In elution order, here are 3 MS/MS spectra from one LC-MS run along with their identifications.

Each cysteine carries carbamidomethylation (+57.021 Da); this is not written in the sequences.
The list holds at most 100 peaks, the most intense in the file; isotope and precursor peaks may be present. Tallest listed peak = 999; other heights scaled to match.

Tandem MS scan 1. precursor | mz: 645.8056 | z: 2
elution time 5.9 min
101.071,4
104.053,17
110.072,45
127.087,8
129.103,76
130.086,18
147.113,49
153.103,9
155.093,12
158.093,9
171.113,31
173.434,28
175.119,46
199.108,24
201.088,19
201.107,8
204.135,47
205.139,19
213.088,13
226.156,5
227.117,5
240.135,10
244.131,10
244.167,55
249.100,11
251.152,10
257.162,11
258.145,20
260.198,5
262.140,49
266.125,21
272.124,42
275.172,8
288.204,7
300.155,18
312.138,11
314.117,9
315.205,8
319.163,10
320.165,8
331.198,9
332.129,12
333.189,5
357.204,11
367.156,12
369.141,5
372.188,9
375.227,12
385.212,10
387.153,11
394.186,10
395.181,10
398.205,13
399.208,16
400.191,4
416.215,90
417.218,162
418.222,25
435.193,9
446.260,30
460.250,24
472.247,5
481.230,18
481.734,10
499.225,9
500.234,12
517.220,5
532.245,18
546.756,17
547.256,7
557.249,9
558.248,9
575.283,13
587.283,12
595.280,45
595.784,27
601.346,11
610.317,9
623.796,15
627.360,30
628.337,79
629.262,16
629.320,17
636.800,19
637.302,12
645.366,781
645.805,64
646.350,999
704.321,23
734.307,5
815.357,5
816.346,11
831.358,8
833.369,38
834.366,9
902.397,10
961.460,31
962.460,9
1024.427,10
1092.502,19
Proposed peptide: TPMKEEDANQK
Estimated confidence: high, 99%
Calculated monoisotopic mass: 1289.5922 Da
Observed mass: 1289.597 Da
Assignments: immonium Q (101.071); immonium M (104.053); y1-H2O (129.103); y1-NH3 (130.086); y1 (147.113); a2 (171.113); b2 (199.108); y2-H2O (257.162); y2-NH3 (258.145); y2 (275.172); b3-H2O (312.138); y3-NH3 (372.188); y4 (460.250); y8++ (481.230); y8++ M+1 (481.734); y9++ (546.756); y9++ M+1 (547.256); y5 (575.283); b5 (587.283); y10++ (595.280); y10++ M+1 (595.784); prec-H2O++ (636.800); prec-H2O++ M+1 (637.302); prec++ (645.805); y6 (704.321); y7-H2O (815.357); y7-NH3 (816.346); b7 (831.358); y7 (833.369); y7 M+1 (834.366); b8 (902.397); y8 (961.460); y8 M+1 (962.460); y9 (1092.502)

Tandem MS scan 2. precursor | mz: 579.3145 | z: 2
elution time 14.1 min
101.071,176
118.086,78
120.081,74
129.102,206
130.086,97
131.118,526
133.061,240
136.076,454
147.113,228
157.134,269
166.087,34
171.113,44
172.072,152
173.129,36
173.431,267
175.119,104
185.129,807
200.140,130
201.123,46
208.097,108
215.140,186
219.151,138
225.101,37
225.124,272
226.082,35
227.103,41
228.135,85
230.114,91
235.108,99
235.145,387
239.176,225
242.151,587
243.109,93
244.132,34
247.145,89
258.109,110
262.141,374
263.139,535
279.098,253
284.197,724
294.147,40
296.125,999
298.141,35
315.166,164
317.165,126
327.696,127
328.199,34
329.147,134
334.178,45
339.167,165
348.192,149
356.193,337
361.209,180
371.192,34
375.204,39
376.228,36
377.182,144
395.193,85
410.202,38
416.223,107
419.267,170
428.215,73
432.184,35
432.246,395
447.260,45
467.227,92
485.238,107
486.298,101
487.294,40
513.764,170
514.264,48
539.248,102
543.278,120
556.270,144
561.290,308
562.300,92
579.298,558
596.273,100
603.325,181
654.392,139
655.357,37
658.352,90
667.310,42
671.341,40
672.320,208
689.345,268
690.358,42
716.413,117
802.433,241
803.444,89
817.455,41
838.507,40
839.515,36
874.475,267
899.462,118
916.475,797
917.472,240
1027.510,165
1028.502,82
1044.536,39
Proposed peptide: IQNLQEAVDK
Estimated confidence: high, 99%
Calculated monoisotopic mass: 1156.6088 Da
Observed mass: 1156.614 Da
Assignments: immonium Q (101.071); y1-H2O (129.102); y1-NH3 (130.086); y1 (147.113); b2-NH3 (225.124); b2 (242.151); y2-H2O (244.132); y2 (262.141); int(QEA) (329.147); b3-NH3 (339.167); b3 (356.193); y3 (361.209); int(LQE) (371.192); int(QEAV) (428.215); y4 (432.246); int(NLQE) (485.238); y9-H2O++ (513.764); y9-H2O++ M+1 (514.264); y5-H2O (543.278); y5 (561.290); y6-H2O (671.341); y6-NH3 (672.320); y6 (689.345); y7 (802.433); y8 (916.475); y8 M+1 (917.472); y9-NH3 (1027.510); y9 (1044.536)

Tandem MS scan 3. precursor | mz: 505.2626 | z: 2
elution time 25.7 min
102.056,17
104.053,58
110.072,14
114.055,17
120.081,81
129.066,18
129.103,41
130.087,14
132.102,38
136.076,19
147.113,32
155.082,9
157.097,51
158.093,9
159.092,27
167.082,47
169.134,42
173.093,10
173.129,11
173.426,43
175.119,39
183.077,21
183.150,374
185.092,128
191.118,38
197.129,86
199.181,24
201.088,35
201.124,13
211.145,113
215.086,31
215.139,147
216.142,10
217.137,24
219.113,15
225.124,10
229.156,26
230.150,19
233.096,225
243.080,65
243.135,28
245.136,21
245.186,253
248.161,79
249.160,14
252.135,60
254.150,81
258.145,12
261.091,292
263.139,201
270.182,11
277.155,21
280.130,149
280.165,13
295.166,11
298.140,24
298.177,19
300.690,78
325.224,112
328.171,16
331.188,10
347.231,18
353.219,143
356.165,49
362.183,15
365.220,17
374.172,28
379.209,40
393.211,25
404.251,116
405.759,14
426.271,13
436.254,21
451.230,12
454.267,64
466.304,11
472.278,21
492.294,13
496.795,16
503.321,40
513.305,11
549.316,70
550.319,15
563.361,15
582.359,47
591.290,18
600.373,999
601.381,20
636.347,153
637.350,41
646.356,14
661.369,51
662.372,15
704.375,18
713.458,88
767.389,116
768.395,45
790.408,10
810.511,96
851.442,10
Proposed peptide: EIMSGLGFR
Estimated confidence: fairly high, 90%
Calculated monoisotopic mass: 1008.5063 Da
Observed mass: 1008.511 Da
Assignments: a1 (102.056); immonium M (104.053); immonium F (120.081); y1-NH3 (158.093); y1 (175.119); a2 (215.139); a2 M+1 (216.142); b2-H2O (225.124); b2 (243.135); b3-H2O (356.165); y3-NH3 (362.183); b3 (374.172); y3 (379.209); y4 (492.294); y5 (549.316); y5 M+1 (550.319); y6 (636.347); y6 M+1 (637.350); y7 (767.389); y7 M+1 (768.395)

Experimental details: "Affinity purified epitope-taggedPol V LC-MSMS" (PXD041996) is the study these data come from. The sample was obtained from Arabidopsis thaliana. Experimental condition: strain: T87 cell line; material: cultured cells; genotype: stably expressing 3xFLAG-10xHis-NRPE1 and GFP; extract: anti-FLAG affinity purified Pol V complex; medium: JPL3 medium. Proteolysis: trypsin. Instrument: Q Exactive, HCD.